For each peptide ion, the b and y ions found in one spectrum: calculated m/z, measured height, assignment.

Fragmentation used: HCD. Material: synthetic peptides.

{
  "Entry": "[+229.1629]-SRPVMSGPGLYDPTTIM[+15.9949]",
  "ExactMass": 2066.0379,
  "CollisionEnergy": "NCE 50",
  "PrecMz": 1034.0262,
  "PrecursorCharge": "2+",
  "msms": [
  {"mz": 166.053, "intensity": 100, "label": "y(1)"},
  {"mz": 279.137, "intensity": 19, "label": "y(2)"},
  {"mz": 317.202, "intensity": 29, "label": "b(1)"},
  {"mz": 473.303, "intensity": 17, "label": "b(2)"},
  {"mz": 521.289, "intensity": 13, "label": "b(8)++"},
  {"mz": 549.800, "intensity": 29, "label": "b(9)++"},
  {"mz": 570.356, "intensity": 4, "label": "b(3)"},
  {"mz": 606.342, "intensity": 2, "label": "b(10)++"},
  {"mz": 669.424, "intensity": 5, "label": "b(4)"},
  {"mz": 800.465, "intensity": 3, "label": "b(5)"},
  {"mz": 887.497, "intensity": 4, "label": "b(6)"},
  {"mz": 944.518, "intensity": 10, "label": "b(7)"},
  {"mz": 1041.571, "intensity": 2, "label": "b(8)"},
  {"mz": 1098.593, "intensity": 9, "label": "b(9)"}
]
}

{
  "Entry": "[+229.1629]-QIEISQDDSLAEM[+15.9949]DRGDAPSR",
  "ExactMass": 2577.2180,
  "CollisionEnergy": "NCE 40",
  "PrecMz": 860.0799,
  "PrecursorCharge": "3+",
  "msms": [
  {"mz": 175.119, "intensity": 28, "label": "y(1)"},
  {"mz": 262.151, "intensity": 2, "label": "y(2)"},
  {"mz": 358.229, "intensity": 45, "label": "b(1)"},
  {"mz": 359.204, "intensity": 9, "label": "y(3)"},
  {"mz": 379.699, "intensity": 23, "label": "y(7)++"},
  {"mz": 430.241, "intensity": 100, "label": "y(4)"},
  {"mz": 437.212, "intensity": 5, "label": "y(8)++"},
  {"mz": 471.313, "intensity": 20, "label": "b(2)"},
  {"mz": 545.268, "intensity": 3, "label": "y(5)"},
  {"mz": 600.355, "intensity": 59, "label": "b(3)"},
  {"mz": 602.289, "intensity": 13, "label": "y(6)"},
  {"mz": 710.828, "intensity": 1, "label": "y(13)++"},
  {"mz": 713.440, "intensity": 30, "label": "b(4)"},
  {"mz": 758.390, "intensity": 5, "label": "y(7)"},
  {"mz": 800.472, "intensity": 12, "label": "b(5)"},
  {"mz": 928.530, "intensity": 2, "label": "b(6)"},
  {"mz": 1158.584, "intensity": 13, "label": "b(8)"},
  {"mz": 1245.616, "intensity": 8, "label": "b(9)"},
  {"mz": 1358.700, "intensity": 2, "label": "b(10)"},
  {"mz": 1429.737, "intensity": 3, "label": "b(11)"},
  {"mz": 1558.780, "intensity": 1, "label": "b(12)"}
]
}

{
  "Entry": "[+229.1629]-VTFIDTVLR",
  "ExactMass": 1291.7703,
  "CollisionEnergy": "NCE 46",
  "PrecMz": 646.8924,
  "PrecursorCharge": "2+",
  "msms": [
  {"mz": 175.119, "intensity": 100, "label": "y(1)"},
  {"mz": 288.203, "intensity": 14, "label": "y(2)"},
  {"mz": 302.177, "intensity": 1, "label": "y(5)++"},
  {"mz": 329.239, "intensity": 41, "label": "b(1)"},
  {"mz": 387.271, "intensity": 8, "label": "y(3)"},
  {"mz": 430.286, "intensity": 40, "label": "b(2)"},
  {"mz": 488.319, "intensity": 78, "label": "y(4)"},
  {"mz": 577.355, "intensity": 59, "label": "b(3)"},
  {"mz": 603.346, "intensity": 6, "label": "y(5)"},
  {"mz": 690.439, "intensity": 17, "label": "b(4)"},
  {"mz": 716.430, "intensity": 4, "label": "y(6)"},
  {"mz": 805.466, "intensity": 67, "label": "b(5)"},
  {"mz": 863.499, "intensity": 7, "label": "y(7)"},
  {"mz": 906.513, "intensity": 12, "label": "b(6)"},
  {"mz": 964.546, "intensity": 8, "label": "y(8)"}
]
}

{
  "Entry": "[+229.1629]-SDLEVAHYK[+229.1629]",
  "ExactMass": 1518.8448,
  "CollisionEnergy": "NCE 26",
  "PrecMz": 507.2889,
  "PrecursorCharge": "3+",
  "msms": [
  {"mz": 338.703, "intensity": 79, "label": "y(3)++"},
  {"mz": 374.221, "intensity": 27, "label": "y(4)++"},
  {"mz": 376.276, "intensity": 47, "label": "y(1)"},
  {"mz": 423.755, "intensity": 19, "label": "y(5)++"},
  {"mz": 432.229, "intensity": 11, "label": "b(2)"},
  {"mz": 488.277, "intensity": 2, "label": "y(6)++"},
  {"mz": 491.264, "intensity": 47, "label": "b(7)++"},
  {"mz": 539.339, "intensity": 100, "label": "y(2)"},
  {"mz": 544.819, "intensity": 14, "label": "y(7)++"},
  {"mz": 545.313, "intensity": 14, "label": "b(3)"},
  {"mz": 572.795, "intensity": 14, "label": "b(8)++"},
  {"mz": 674.356, "intensity": 49, "label": "b(4)"},
  {"mz": 676.398, "intensity": 34, "label": "y(3)"},
  {"mz": 747.435, "intensity": 12, "label": "y(4)"},
  {"mz": 773.424, "intensity": 38, "label": "b(5)"},
  {"mz": 844.461, "intensity": 80, "label": "b(6)"}
]
}

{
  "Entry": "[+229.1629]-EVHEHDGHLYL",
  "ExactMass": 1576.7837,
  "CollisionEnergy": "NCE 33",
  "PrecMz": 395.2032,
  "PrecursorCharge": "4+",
  "msms": [
  {"mz": 132.102, "intensity": 35, "label": "y(1)"},
  {"mz": 287.819, "intensity": 2, "label": "b(5)+++"},
  {"mz": 295.165, "intensity": 9, "label": "y(2)"},
  {"mz": 298.174, "intensity": 8, "label": "b(3)++"},
  {"mz": 359.213, "intensity": 18, "label": "b(1)"},
  {"mz": 362.695, "intensity": 11, "label": "b(4)++"},
  {"mz": 390.854, "intensity": 22, "label": "b(8)+++"},
  {"mz": 431.224, "intensity": 17, "label": "b(5)++"},
  {"mz": 458.281, "intensity": 23, "label": "b(2)"},
  {"mz": 488.738, "intensity": 52, "label": "b(6)++"},
  {"mz": 517.249, "intensity": 90, "label": "b(7)++"},
  {"mz": 585.778, "intensity": 100, "label": "b(8)++"},
  {"mz": 595.340, "intensity": 21, "label": "b(3)"},
  {"mz": 642.320, "intensity": 5, "label": "b(9)++"},
  {"mz": 724.383, "intensity": 25, "label": "b(4)"},
  {"mz": 861.442, "intensity": 7, "label": "b(5)"},
  {"mz": 976.469, "intensity": 9, "label": "b(6)"},
  {"mz": 1033.490, "intensity": 14, "label": "b(7)"}
]
}

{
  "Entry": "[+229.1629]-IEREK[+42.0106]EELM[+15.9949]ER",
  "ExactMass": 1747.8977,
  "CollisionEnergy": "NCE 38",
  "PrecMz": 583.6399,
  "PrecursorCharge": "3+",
  "msms": [
  {"mz": 175.119, "intensity": 81, "label": "y(1)"},
  {"mz": 304.162, "intensity": 15, "label": "y(2)"},
  {"mz": 314.703, "intensity": 14, "label": "b(3)++"},
  {"mz": 343.254, "intensity": 12, "label": "b(1)"},
  {"mz": 379.224, "intensity": 9, "label": "b(4)++"},
  {"mz": 451.197, "intensity": 4, "label": "y(3)"},
  {"mz": 464.277, "intensity": 9, "label": "b(5)++"},
  {"mz": 472.297, "intensity": 18, "label": "b(2)"},
  {"mz": 528.798, "intensity": 25, "label": "b(6)++"},
  {"mz": 564.281, "intensity": 12, "label": "y(4)"},
  {"mz": 593.319, "intensity": 100, "label": "b(7)++"},
  {"mz": 639.311, "intensity": 4, "label": "y(9)++"},
  {"mz": 649.861, "intensity": 60, "label": "b(8)++"},
  {"mz": 693.324, "intensity": 10, "label": "y(5)"},
  {"mz": 723.379, "intensity": 10, "label": "b(9)++"},
  {"mz": 757.441, "intensity": 39, "label": "b(4)"},
  {"mz": 787.900, "intensity": 6, "label": "b(10)++"},
  {"mz": 822.366, "intensity": 6, "label": "y(6)"},
  {"mz": 992.472, "intensity": 1, "label": "y(7)"},
  {"mz": 1056.589, "intensity": 1, "label": "b(6)"},
  {"mz": 1185.631, "intensity": 3, "label": "b(7)"},
  {"mz": 1298.715, "intensity": 1, "label": "b(8)"}
]
}

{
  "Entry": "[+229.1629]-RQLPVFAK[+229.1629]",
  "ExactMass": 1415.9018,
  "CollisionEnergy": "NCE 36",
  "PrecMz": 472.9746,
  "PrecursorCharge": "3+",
  "msms": [
  {"mz": 193.639, "intensity": 9, "label": "b(1)++"},
  {"mz": 257.669, "intensity": 32, "label": "b(2)++"},
  {"mz": 297.694, "intensity": 3, "label": "y(3)++"},
  {"mz": 314.211, "intensity": 20, "label": "b(3)++"},
  {"mz": 362.737, "intensity": 58, "label": "b(4)++"},
  {"mz": 376.276, "intensity": 43, "label": "y(1)"},
  {"mz": 386.271, "intensity": 12, "label": "b(1)"},
  {"mz": 395.755, "intensity": 3, "label": "y(5)++"},
  {"mz": 412.271, "intensity": 34, "label": "b(5)++"},
  {"mz": 447.313, "intensity": 73, "label": "y(2)"},
  {"mz": 485.805, "intensity": 18, "label": "b(6)++"},
  {"mz": 514.330, "intensity": 6, "label": "b(2)"},
  {"mz": 521.324, "intensity": 6, "label": "b(7)++"},
  {"mz": 594.381, "intensity": 100, "label": "y(3)"},
  {"mz": 627.414, "intensity": 11, "label": "b(3)"},
  {"mz": 693.450, "intensity": 20, "label": "y(4)"},
  {"mz": 724.467, "intensity": 3, "label": "b(4)"},
  {"mz": 790.502, "intensity": 23, "label": "y(5)"},
  {"mz": 823.535, "intensity": 12, "label": "b(5)"},
  {"mz": 903.586, "intensity": 3, "label": "y(6)"},
  {"mz": 970.604, "intensity": 5, "label": "b(6)"},
  {"mz": 1031.645, "intensity": 1, "label": "y(7)"},
  {"mz": 1041.641, "intensity": 3, "label": "b(7)"}
]
}

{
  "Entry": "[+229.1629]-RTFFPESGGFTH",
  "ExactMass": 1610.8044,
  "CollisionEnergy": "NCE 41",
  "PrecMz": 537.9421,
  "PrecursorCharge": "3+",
  "msms": [
  {"mz": 156.077, "intensity": 100, "label": "y(1)"},
  {"mz": 193.639, "intensity": 2, "label": "b(1)++"},
  {"mz": 244.163, "intensity": 4, "label": "b(2)++"},
  {"mz": 257.124, "intensity": 14, "label": "y(2)"},
  {"mz": 317.697, "intensity": 3, "label": "b(3)++"},
  {"mz": 386.271, "intensity": 7, "label": "b(1)"},
  {"mz": 391.232, "intensity": 9, "label": "b(4)++"},
  {"mz": 404.193, "intensity": 1, "label": "y(3)"},
  {"mz": 439.758, "intensity": 9, "label": "b(5)++"},
  {"mz": 461.214, "intensity": 1, "label": "y(4)"},
  {"mz": 487.319, "intensity": 1, "label": "b(2)"},
  {"mz": 504.279, "intensity": 26, "label": "b(6)++"},
  {"mz": 518.236, "intensity": 2, "label": "y(5)"},
  {"mz": 547.795, "intensity": 15, "label": "b(7)++"},
  {"mz": 576.306, "intensity": 32, "label": "b(8)++"},
  {"mz": 604.817, "intensity": 42, "label": "b(9)++"},
  {"mz": 634.387, "intensity": 5, "label": "b(3)"},
  {"mz": 678.351, "intensity": 2, "label": "b(10)++"},
  {"mz": 734.310, "intensity": 2, "label": "y(7)"},
  {"mz": 781.456, "intensity": 12, "label": "b(4)"},
  {"mz": 831.363, "intensity": 2, "label": "y(8)"},
  {"mz": 1007.551, "intensity": 7, "label": "b(6)"},
  {"mz": 1094.583, "intensity": 1, "label": "b(7)"},
  {"mz": 1151.605, "intensity": 4, "label": "b(8)"},
  {"mz": 1208.626, "intensity": 18, "label": "b(9)"}
]
}

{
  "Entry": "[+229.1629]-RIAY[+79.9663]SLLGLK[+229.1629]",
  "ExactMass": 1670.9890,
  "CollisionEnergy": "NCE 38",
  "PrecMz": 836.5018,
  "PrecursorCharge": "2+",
  "msms": [
  {"mz": 376.276, "intensity": 100, "label": "y(1)"},
  {"mz": 386.271, "intensity": 86, "label": "b(1)"},
  {"mz": 450.731, "intensity": 2, "label": "b(5)++"},
  {"mz": 489.360, "intensity": 19, "label": "y(2)"},
  {"mz": 499.355, "intensity": 20, "label": "b(2)"},
  {"mz": 507.273, "intensity": 2, "label": "b(6)++"},
  {"mz": 546.381, "intensity": 55, "label": "y(3)"},
  {"mz": 563.815, "intensity": 1, "label": "b(7)++"},
  {"mz": 570.393, "intensity": 9, "label": "b(3)"},
  {"mz": 592.326, "intensity": 5, "label": "b(8)++"},
  {"mz": 648.868, "intensity": 1, "label": "b(9)++"},
  {"mz": 659.465, "intensity": 18, "label": "y(4)"},
  {"mz": 772.549, "intensity": 8, "label": "y(5)"},
  {"mz": 813.422, "intensity": 3, "label": "b(4)"},
  {"mz": 859.581, "intensity": 8, "label": "y(6)"},
  {"mz": 900.454, "intensity": 2, "label": "b(5)"},
  {"mz": 1013.538, "intensity": 5, "label": "b(6)"},
  {"mz": 1102.611, "intensity": 3, "label": "y(7)"},
  {"mz": 1126.622, "intensity": 6, "label": "b(7)"},
  {"mz": 1173.648, "intensity": 13, "label": "y(8)"},
  {"mz": 1183.644, "intensity": 6, "label": "b(8)"},
  {"mz": 1286.732, "intensity": 10, "label": "y(9)"},
  {"mz": 1296.728, "intensity": 9, "label": "b(9)"}
]
}

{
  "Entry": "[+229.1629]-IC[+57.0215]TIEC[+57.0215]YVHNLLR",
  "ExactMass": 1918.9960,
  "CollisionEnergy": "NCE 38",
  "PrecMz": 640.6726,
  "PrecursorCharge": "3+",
  "msms": [
  {"mz": 175.119, "intensity": 39, "label": "y(1)"},
  {"mz": 288.203, "intensity": 10, "label": "y(2)"},
  {"mz": 326.698, "intensity": 58, "label": "y(5)++"},
  {"mz": 343.254, "intensity": 18, "label": "b(1)"},
  {"mz": 376.232, "intensity": 12, "label": "y(6)++"},
  {"mz": 401.287, "intensity": 17, "label": "y(3)"},
  {"mz": 457.764, "intensity": 6, "label": "y(7)++"},
  {"mz": 503.285, "intensity": 26, "label": "b(2)"},
  {"mz": 515.330, "intensity": 56, "label": "y(4)"},
  {"mz": 537.779, "intensity": 8, "label": "y(8)++"},
  {"mz": 602.301, "intensity": 3, "label": "y(9)++"},
  {"mz": 604.333, "intensity": 75, "label": "b(3)"},
  {"mz": 652.389, "intensity": 100, "label": "y(5)"},
  {"mz": 703.344, "intensity": 6, "label": "b(9)++"},
  {"mz": 717.417, "intensity": 48, "label": "b(4)"},
  {"mz": 751.457, "intensity": 46, "label": "y(6)"},
  {"mz": 760.365, "intensity": 10, "label": "b(10)++"},
  {"mz": 846.459, "intensity": 53, "label": "b(5)"},
  {"mz": 914.521, "intensity": 29, "label": "y(7)"},
  {"mz": 1006.490, "intensity": 34, "label": "b(6)"},
  {"mz": 1074.551, "intensity": 25, "label": "y(8)"},
  {"mz": 1169.553, "intensity": 16, "label": "b(7)"},
  {"mz": 1203.594, "intensity": 17, "label": "y(9)"},
  {"mz": 1268.622, "intensity": 10, "label": "b(8)"}
]
}

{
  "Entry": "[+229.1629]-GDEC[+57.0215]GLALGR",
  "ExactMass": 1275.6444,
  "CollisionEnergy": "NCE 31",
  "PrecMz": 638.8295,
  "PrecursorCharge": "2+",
  "msms": [
  {"mz": 175.119, "intensity": 63, "label": "y(1)"},
  {"mz": 232.140, "intensity": 19, "label": "y(2)"},
  {"mz": 287.192, "intensity": 4, "label": "b(1)"},
  {"mz": 345.224, "intensity": 6, "label": "y(3)"},
  {"mz": 402.219, "intensity": 86, "label": "b(2)"},
  {"mz": 416.262, "intensity": 12, "label": "y(4)"},
  {"mz": 531.261, "intensity": 37, "label": "b(3)"},
  {"mz": 586.367, "intensity": 15, "label": "y(6)"},
  {"mz": 691.292, "intensity": 6, "label": "b(4)"},
  {"mz": 746.398, "intensity": 36, "label": "y(7)"},
  {"mz": 748.313, "intensity": 50, "label": "b(5)"},
  {"mz": 861.397, "intensity": 52, "label": "b(6)"},
  {"mz": 875.440, "intensity": 100, "label": "y(8)"},
  {"mz": 932.435, "intensity": 92, "label": "b(7)"},
  {"mz": 990.467, "intensity": 7, "label": "y(9)"},
  {"mz": 1045.519, "intensity": 40, "label": "b(8)"},
  {"mz": 1102.540, "intensity": 42, "label": "b(9)"}
]
}

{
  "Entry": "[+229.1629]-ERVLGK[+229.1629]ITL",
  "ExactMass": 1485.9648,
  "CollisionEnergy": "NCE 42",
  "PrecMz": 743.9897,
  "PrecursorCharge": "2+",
  "msms": [
  {"mz": 132.102, "intensity": 3, "label": "y(1)"},
  {"mz": 233.150, "intensity": 10, "label": "y(2)"},
  {"mz": 359.213, "intensity": 63, "label": "b(1)"},
  {"mz": 515.314, "intensity": 85, "label": "b(2)"},
  {"mz": 564.887, "intensity": 54, "label": "y(8)++"},
  {"mz": 571.377, "intensity": 100, "label": "b(6)++"},
  {"mz": 627.919, "intensity": 41, "label": "b(7)++"},
  {"mz": 678.442, "intensity": 31, "label": "b(8)++"},
  {"mz": 703.492, "intensity": 17, "label": "y(4)"},
  {"mz": 727.466, "intensity": 16, "label": "b(4)"},
  {"mz": 760.513, "intensity": 55, "label": "y(5)"},
  {"mz": 784.488, "intensity": 54, "label": "b(5)"},
  {"mz": 873.597, "intensity": 40, "label": "y(6)"},
  {"mz": 972.665, "intensity": 38, "label": "y(7)"}
]
}

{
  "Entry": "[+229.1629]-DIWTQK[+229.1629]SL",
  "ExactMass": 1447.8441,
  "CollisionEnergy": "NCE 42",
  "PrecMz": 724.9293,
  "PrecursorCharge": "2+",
  "msms": [
  {"mz": 345.197, "intensity": 100, "label": "b(1)"},
  {"mz": 458.281, "intensity": 42, "label": "b(2)"},
  {"mz": 576.392, "intensity": 15, "label": "y(3)"},
  {"mz": 615.866, "intensity": 5, "label": "b(6)++"},
  {"mz": 644.361, "intensity": 22, "label": "b(3)"},
  {"mz": 659.382, "intensity": 3, "label": "b(7)++"},
  {"mz": 704.450, "intensity": 11, "label": "y(4)"},
  {"mz": 745.408, "intensity": 13, "label": "b(4)"},
  {"mz": 805.498, "intensity": 16, "label": "y(5)"},
  {"mz": 873.467, "intensity": 8, "label": "b(5)"},
  {"mz": 991.577, "intensity": 11, "label": "y(6)"},
  {"mz": 1104.661, "intensity": 4, "label": "y(7)"}
]
}

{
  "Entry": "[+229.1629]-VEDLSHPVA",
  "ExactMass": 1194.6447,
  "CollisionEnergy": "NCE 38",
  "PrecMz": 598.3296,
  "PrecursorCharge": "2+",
  "msms": [
  {"mz": 189.123, "intensity": 16, "label": "y(2)"},
  {"mz": 286.176, "intensity": 94, "label": "y(3)"},
  {"mz": 329.239, "intensity": 13, "label": "b(1)"},
  {"mz": 423.235, "intensity": 4, "label": "y(4)"},
  {"mz": 455.745, "intensity": 42, "label": "b(6)++"},
  {"mz": 458.281, "intensity": 10, "label": "b(2)"},
  {"mz": 504.272, "intensity": 7, "label": "b(7)++"},
  {"mz": 553.806, "intensity": 8, "label": "b(8)++"},
  {"mz": 573.308, "intensity": 59, "label": "b(3)"},
  {"mz": 623.351, "intensity": 1, "label": "y(6)"},
  {"mz": 686.392, "intensity": 33, "label": "b(4)"},
  {"mz": 773.424, "intensity": 100, "label": "b(5)"},
  {"mz": 910.483, "intensity": 24, "label": "b(6)"}
]
}